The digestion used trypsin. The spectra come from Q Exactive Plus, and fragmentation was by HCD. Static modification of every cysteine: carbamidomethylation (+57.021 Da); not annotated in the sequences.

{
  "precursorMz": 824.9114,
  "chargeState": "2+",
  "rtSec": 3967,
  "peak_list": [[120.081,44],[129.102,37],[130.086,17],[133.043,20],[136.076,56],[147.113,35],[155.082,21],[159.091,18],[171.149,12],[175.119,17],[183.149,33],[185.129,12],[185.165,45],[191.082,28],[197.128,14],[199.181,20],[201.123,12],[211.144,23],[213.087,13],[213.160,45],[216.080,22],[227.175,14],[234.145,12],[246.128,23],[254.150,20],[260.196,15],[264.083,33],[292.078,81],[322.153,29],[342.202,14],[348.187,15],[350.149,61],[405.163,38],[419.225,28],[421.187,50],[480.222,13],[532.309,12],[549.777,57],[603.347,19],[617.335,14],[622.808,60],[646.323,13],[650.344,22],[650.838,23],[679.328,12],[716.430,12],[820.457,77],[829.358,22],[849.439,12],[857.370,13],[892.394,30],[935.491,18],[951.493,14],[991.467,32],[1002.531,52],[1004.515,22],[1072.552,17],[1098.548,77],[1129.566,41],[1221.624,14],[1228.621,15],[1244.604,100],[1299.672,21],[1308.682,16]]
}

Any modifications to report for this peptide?
No.

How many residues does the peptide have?
14 residues in total.

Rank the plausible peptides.
YWAVGHDPQTSFLK, probability 99%

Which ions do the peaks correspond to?
120.081 = imm F, 129.102 = y1-H2O, 130.086 = y1-NH3, 136.076 = imm Y, 147.113 = y1, 159.091 = imm W, 260.196 = y2, 322.153 = a2, 350.149 = b2, 421.187 = b3, 650.344 = y12^2, 820.457 = y7, 829.358 = b7, 935.491 = y8, 1072.552 = y9, 1129.566 = y10, 1228.621 = y11, 1299.672 = y12

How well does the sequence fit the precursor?
Calculated m/z 824.9095 implies an error of +2.2 ppm.

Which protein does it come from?
Thioredoxin reductase (GL50803_009827, E2RU27, Giardia intestinalis), residues 238 to 251.

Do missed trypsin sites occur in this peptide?
None present.

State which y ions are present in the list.
y1, y2, y7, y8, y9, y10, y11 and y12.